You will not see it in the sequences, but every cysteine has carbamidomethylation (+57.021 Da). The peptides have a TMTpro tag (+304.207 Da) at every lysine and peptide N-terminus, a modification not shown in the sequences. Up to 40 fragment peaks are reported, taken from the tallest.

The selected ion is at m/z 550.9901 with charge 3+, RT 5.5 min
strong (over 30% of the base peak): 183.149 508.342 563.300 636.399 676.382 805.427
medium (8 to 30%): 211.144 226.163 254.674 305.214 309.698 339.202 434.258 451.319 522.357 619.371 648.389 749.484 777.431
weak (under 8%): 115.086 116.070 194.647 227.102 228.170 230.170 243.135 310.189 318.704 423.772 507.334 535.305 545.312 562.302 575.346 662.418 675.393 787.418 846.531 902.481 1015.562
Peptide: EEIEPLQGK [very strong]
Calculated mass: 1649.9485 Da | Mass error: -0.0 ppm | Protein match: Dystonin (DST, Q03001) | Protein positions: 5330-5338 | Stretches of unproven order: none
Assigned peaks: [(805.427, "b_4"), (508.342, "y_2"), (563.300, "b_2"), (636.399, "y_3"), (183.149, "internal PL-CO"), (676.382, "b_3"), (451.319, "y_1"), (619.371, "y_3-NH3"), (211.144, "internal PL"), (339.202, "internal PLQ"), (434.258, "b_1"), (305.214, "cleaved tag"), (749.484, "y_4"), (254.674, "y_2++"), (648.389, "a_3"), (226.163, "y_1++"), (777.431, "a_4"), (318.704, "y_3++"), (310.189, "y_3-NH3++"), (787.418, "b_4-H2O"), (902.481, "b_5"), (227.102, "internal EP"), (243.135, "internal EI"), (1015.562, "b_6"), (423.772, "y_5++"), (545.312, "precursor-NH3+++"), (846.531, "y_5"), (535.305, "a_2")]

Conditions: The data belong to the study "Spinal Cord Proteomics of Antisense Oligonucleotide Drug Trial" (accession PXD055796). The sample was sourced from Homo sapiens. The digest was prepared with trypsin. Instrument used: Orbitrap Astral. Fragmentation used: HCD.